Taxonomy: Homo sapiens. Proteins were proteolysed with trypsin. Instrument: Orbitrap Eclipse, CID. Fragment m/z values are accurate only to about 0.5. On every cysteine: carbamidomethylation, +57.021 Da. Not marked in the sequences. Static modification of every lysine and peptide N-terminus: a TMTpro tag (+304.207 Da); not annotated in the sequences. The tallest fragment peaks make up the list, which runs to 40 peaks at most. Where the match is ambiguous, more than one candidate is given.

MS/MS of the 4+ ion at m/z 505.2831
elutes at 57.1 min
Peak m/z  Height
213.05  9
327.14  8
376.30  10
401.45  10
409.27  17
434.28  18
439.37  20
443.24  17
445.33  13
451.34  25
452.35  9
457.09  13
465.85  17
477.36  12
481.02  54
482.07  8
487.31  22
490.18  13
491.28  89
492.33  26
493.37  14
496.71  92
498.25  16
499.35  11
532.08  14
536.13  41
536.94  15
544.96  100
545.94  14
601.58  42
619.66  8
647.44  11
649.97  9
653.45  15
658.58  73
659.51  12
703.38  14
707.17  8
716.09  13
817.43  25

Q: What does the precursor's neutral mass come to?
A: The calculation (m/z − 1.00728) × 4 returns 2017.103 Da.

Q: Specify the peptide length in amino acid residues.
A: Length: 15 residues.

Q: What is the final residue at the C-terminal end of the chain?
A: R, that is, arginine.

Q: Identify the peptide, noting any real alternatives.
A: ADPDNLQALHTLHLR (almost certain)

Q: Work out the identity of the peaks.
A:
| m/z | ion |
|---|---|
| 445.33 | y7^2+ |
| 481.02 | y8^2+ |
| 544.96 | y9^2+ |
| 601.58 | y10^2+ |
| 401.45 | y10^3+ |
| 658.58 | y11^2+ |
| 716.09 | y12^2+ |
| 376.30 | b1 |
| 491.28 | b2 |
| 703.38 | b4 |
| 817.43 | b5 |
| 492.33 | b2 isotope |

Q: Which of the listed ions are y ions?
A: y7, y8, y9, y10, y11 and y12.